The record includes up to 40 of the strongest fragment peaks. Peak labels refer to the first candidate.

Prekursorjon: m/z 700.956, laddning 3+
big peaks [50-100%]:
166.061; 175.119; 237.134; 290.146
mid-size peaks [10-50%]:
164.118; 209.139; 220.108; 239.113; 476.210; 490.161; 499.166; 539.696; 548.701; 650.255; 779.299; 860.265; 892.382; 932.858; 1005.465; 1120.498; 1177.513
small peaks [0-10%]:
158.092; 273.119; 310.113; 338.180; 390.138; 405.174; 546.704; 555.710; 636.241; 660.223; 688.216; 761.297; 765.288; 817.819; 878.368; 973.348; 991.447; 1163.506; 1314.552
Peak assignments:
175.119	y1 +R
290.146	y2 +D
405.174	y3 +D
476.210	y4 +A
650.255	y5 +C(+71.04)
779.299	y6 +E
892.382	y7 +L
1005.465	y8 +L
1120.498	y9 +D
1177.513	y10 +G
817.819	y13(2+) +C(+57.02)C(+57.02)H
932.858	y15(2+) +TE
237.134	b2 +VH
338.180	b3 +T
548.701	b9(2+)
158.092	y1-17
273.119	y2-17
539.696	b9-18(2+)
209.139	a2
239.113	int(HT)
310.113	int(HGD)
490.161	int(EC(+71.04)AD)
Best candidate: VHTEC(+57.02)C(+57.02)HGDLLEC(+71.04)ADDR
Reliability: 90%
PTMs: carbamidomethylation on C5, carbamidomethylation on C6 and propionamide on C13 | Formula: C82H129N27O32S3 | Backbone bonds with an ion: 13 of 16 | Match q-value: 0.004 | Protein match: Albumin (ALB, P02768) | Location: 265-281 | Protein's organism: Homo sapiens | Neutral mass: 2099.846 Da

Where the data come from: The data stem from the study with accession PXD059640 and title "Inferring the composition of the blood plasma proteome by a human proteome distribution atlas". Sample origin: Homo sapiens. Digested with trypsin. Fragmentation: HCD; instrument: Q Exactive.